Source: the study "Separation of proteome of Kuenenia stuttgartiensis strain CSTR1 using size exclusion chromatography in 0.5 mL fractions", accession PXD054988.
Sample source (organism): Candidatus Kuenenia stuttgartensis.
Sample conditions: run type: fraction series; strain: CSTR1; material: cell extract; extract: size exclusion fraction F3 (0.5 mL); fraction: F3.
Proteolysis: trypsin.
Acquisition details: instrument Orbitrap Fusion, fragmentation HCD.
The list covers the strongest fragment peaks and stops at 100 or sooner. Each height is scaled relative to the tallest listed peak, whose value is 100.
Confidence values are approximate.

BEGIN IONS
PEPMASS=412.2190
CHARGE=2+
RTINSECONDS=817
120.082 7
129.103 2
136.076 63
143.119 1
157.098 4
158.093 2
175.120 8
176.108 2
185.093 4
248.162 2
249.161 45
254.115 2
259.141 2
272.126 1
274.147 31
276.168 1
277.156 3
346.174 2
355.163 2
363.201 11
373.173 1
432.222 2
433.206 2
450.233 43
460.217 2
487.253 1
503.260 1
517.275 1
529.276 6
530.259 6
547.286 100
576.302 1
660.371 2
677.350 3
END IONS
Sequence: YLPSSTR [very high]
Mods: none | Formula: C36H58N10O12 | Intensity explained: 93% | Cleavages seen: 6 of 6 | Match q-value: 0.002 | Protein match: S-layer protein (KsCSTR_09970, A0A6G7GLF5) | Position in protein: 412-418 | Peptide ends: one end was not made by the enzyme | Order not fixed by the main ion series: none
Ion assignments:
175.120 → y1
276.168 → y2
363.201 → y3
450.233 → y4
547.286 → y5
274.147 → y5^2
660.371 → y6
277.156 → b2
158.093 → y1-NH3
346.174 → y3-NH3
432.222 → y4-H2O
433.206 → y4-NH3
529.276 → y5-H2O
530.259 → b5-H2O
249.161 → a2
157.098 → internal PS-CO
185.093 → internal PS
254.115 → internal PSS-H2O
272.126 → internal PSS
373.173 → internal PSST
136.076 → imm Y